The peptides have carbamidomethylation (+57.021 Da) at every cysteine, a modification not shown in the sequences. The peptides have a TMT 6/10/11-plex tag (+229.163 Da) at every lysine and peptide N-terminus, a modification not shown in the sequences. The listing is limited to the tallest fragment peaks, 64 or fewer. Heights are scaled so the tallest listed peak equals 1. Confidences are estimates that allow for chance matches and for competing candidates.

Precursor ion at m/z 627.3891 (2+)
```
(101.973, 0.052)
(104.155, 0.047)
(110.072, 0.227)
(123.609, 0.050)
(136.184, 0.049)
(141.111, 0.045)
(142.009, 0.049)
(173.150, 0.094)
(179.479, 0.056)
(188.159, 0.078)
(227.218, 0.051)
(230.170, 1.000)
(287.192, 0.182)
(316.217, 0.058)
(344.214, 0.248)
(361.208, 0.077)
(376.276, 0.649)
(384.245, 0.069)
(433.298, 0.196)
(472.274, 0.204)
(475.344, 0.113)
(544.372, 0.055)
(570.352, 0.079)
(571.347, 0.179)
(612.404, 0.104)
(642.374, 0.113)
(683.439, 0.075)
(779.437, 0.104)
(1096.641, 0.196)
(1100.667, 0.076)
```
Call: NQVAHVK
Reliability: confident
Competing matches: none found
Elemental formula: C50[13C]8H98N14[15N]2O14; Monoisotopic mass: 1252.7658 Da; Precursor mass error: -1.7 ppm; Matched intensity: 67%; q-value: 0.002; Observed mass: 1252.764 Da
Peak annotations: {"376.276": "y1", "475.344": "y2", "612.404": "y3", "683.439": "y4", "344.214": "b1", "472.274": "b2", "571.347": "b3", "642.374": "b4", "779.437": "b5", "316.217": "a1", "110.072": "imm(H)", "230.170": "whole tag"}

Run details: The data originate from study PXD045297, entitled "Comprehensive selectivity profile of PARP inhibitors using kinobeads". The material is from Homo sapiens. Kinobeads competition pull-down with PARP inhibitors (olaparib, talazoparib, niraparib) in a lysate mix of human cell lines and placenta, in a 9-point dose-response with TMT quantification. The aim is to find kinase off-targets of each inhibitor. Sample details: material: lysate mix of HEK293, K-562, HepG2 cells and placenta; method: kinobeads pull-down, TMT labelled. The proteins were cleaved with trypsin.